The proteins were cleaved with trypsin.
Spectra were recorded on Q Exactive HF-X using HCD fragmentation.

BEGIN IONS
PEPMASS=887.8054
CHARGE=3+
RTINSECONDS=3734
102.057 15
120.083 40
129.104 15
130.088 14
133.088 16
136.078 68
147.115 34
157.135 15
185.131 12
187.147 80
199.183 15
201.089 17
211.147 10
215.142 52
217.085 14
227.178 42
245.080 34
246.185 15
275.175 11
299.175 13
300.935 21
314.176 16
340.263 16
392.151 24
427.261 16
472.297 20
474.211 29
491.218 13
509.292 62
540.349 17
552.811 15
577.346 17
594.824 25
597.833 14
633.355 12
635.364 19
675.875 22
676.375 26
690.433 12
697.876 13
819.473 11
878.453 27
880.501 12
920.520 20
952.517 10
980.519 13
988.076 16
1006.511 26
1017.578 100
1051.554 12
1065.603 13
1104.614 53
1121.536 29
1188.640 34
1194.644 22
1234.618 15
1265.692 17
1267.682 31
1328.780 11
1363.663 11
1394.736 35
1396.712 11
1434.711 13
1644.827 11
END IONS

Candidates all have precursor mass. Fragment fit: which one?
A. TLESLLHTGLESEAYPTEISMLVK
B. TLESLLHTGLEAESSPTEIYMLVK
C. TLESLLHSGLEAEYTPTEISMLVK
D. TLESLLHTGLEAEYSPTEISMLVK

It's D: TLESLLHTGLEAEYSPTEISMLVK.

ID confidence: high, 99%
What each peak is:
m/z 102.057: E immonium
m/z 129.104: y1-H2O
m/z 130.088: y1-NH3
m/z 136.078: Y immonium
m/z 147.115: y1
m/z 187.147: a2
m/z 199.183: int(LL-CO)
m/z 201.089: int(EA)
m/z 215.142: b2
m/z 217.085: int(ES)
m/z 227.178: int(LL)
m/z 246.185: y2
m/z 314.176: int(LEA)
m/z 509.292: y9^2
m/z 552.811: y10^2
m/z 577.346: y5
m/z 597.833: b11^2
m/z 633.355: b12^2
m/z 690.433: y6
m/z 697.876: b13^2
m/z 819.473: y7
m/z 920.520: y8
m/z 952.517: b9
m/z 1017.578: y9
m/z 1065.603: b10
m/z 1104.614: y10
m/z 1194.644: b11
m/z 1265.692: b12
m/z 1267.682: y11
m/z 1394.736: b13
m/z 1396.712: y12
m/z 1644.827: b15